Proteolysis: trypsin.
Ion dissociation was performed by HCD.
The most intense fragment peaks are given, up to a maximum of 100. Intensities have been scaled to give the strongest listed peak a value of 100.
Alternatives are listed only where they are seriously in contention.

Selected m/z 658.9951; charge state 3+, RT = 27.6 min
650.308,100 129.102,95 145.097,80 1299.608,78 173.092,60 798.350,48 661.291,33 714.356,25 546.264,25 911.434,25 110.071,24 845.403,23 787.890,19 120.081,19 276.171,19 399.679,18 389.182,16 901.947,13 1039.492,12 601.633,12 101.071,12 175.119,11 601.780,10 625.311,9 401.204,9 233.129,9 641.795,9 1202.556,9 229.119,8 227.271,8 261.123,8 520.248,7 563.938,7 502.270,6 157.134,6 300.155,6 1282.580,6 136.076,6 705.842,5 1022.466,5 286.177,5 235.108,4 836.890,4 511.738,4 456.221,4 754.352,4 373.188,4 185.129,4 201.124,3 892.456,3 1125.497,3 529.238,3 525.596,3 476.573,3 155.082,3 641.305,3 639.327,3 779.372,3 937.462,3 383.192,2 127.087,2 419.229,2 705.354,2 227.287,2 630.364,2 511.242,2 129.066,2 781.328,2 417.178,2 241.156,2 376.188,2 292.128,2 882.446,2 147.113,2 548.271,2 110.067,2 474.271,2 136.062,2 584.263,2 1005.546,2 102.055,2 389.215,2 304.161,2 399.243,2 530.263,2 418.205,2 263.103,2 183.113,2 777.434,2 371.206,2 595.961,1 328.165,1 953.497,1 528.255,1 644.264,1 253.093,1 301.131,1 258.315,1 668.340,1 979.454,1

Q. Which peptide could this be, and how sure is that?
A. TALDFKPYQLHDQNER
Probability correct: 0.99

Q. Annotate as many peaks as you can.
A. 650.308 y10^2+; 145.097 a2; 1299.608 y10; 173.092 b2; 798.350 y6; 661.291 y5; 714.356 y11^2+; 546.264 y4; 911.434 y7; 110.071 Imm-H; 845.403 y13^2+; 787.890 y12^2+; 120.081 Imm-F; 276.171 int(FK); 399.679 y6^2+; 389.182 int(PYQ); 901.947 y14^2+; 1039.492 y8; 601.633 y14^3+; 101.071 Imm-Q; 175.119 y1; 601.780 y9^2+; 625.311 y15^3+; 401.204 b4; 233.129 int(PY-CO); 641.795 y10-NH3^2+; 1202.556 y9; 229.119 int(LD); 261.123 int(PY); 520.248 y8^2+; 563.938 y13^3+; 502.270 int(PYQL); 157.134 int(AL-CO); 300.155 int(ALD); 1282.580 y10-NH3; 136.076 Imm-Y; 705.842 y11-NH3^2+; 1022.466 y8-NH3; 286.177 b3; 235.108 int(DF-CO); 836.890 y13-NH3^2+; 511.738 y8-NH3^2+; 456.221 y7^2+; 754.352 int(PYQLHD); 185.129 int(AL); 201.124 int(LD-CO); 529.238 y4-NH3; 155.082 b2-H2O; 641.305 y10-H2O^2+; 639.327 int(PYQLH); 779.372 y12-NH3^2+; 937.462 y15^2+; 383.192 b4-H2O; 705.354 y11-H2O^2+; 511.242 y8-H2O^2+; 781.328 y6-NH3; 376.188 int(LDF); 292.128 int(YQ); 548.271 b5; 102.055 Imm-E; 304.161 y2; 530.263 b5-H2O; 418.205 y3; 263.103 int(DF); 528.255 y4-H2O; 644.264 y5-NH3; 253.093 int(HD)